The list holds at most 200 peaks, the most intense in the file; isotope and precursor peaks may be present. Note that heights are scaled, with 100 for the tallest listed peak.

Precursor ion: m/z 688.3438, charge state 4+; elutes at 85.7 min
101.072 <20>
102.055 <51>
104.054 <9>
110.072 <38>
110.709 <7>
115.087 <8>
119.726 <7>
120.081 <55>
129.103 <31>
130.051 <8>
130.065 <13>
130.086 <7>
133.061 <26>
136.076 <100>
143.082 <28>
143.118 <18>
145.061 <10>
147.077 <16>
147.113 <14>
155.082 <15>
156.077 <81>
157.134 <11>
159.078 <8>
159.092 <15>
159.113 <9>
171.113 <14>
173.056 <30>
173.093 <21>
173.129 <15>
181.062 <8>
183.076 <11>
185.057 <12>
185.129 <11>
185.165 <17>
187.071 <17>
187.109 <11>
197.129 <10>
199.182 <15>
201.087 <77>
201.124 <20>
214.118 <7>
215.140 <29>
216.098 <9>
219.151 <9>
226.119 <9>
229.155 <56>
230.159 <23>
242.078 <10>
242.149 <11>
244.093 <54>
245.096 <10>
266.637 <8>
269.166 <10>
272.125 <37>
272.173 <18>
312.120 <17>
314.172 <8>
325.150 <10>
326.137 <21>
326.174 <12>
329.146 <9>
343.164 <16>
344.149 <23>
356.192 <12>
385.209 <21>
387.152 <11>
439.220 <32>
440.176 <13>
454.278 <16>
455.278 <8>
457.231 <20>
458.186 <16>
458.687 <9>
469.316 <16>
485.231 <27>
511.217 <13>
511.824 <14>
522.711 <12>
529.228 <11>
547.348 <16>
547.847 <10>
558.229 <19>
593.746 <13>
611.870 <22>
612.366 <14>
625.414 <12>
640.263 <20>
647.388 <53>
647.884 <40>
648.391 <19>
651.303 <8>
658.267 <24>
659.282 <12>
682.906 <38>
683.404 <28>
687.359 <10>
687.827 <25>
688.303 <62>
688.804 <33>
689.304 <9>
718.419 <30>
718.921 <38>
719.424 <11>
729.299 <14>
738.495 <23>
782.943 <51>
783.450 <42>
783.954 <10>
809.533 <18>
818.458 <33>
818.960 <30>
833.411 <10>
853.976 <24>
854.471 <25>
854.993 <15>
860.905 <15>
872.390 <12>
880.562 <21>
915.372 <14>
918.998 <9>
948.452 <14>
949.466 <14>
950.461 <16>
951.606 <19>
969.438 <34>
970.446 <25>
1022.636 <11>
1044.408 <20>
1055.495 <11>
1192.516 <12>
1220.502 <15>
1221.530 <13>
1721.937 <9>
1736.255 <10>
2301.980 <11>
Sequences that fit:
- EAEQAEADAEAAEAAAEAAAAAIRPPKK, very high
Modified residues: none; Calculated mass: 2749.3519 Da; Precursor mass error: -2.1 ppm; Backbone bonds with an ion: 22 of 27; Neutral mass: 2749.346 Da
Assigned peaks: 101.07 imm. Q | 102.06 a1 | 129.10 y1-H2O | 130.09 y1-NH3 | 147.11 y1 | 173.09 a2 | 183.08 b2-H2O | 201.09 b2 | 214.12 int(AAA) | 272.13 int(AEA) | 312.12 b3-H2O | 329.15 int(AEQ) | 387.15 int(AEAD) | 440.18 b4-H2O | 458.19 b4 | 469.32 y4 | 511.22 b5-H2O | 511.82 y10^2 | 529.23 b5 | 547.35 y11^2 | 547.85 y11^2 isotope | 611.87 y12^2 | 612.37 y12^2 isotope | 625.41 y5 | 640.26 b6-H2O | 647.39 y13^2 | 647.88 y13^2 isotope | 648.39 y13^2 2nd isotope | 658.27 b6 | 682.91 y14^2 | 683.40 y14^2 isotope | 718.42 y15^2 | 718.92 y15^2 isotope | 719.42 y15^2 2nd isotope | 729.30 b7 | 738.50 y6 | 782.94 y16^2 | 783.45 y16^2 isotope | 783.95 y16^2 2nd isotope | 809.53 y7 | 818.46 y17^2 | 818.96 y17^2 isotope | 853.98 y18^2 | 854.47 y18^2 isotope | 880.56 y8 | 915.37 b9 | 951.61 y9 | 1022.64 y10 | 1044.41 b10

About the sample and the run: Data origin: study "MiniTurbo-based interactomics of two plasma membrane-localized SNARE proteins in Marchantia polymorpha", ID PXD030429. Source species: Marchantia polymorpha. Digestion of the proteins employed trypsin. Instrument: Q Exactive, HCD.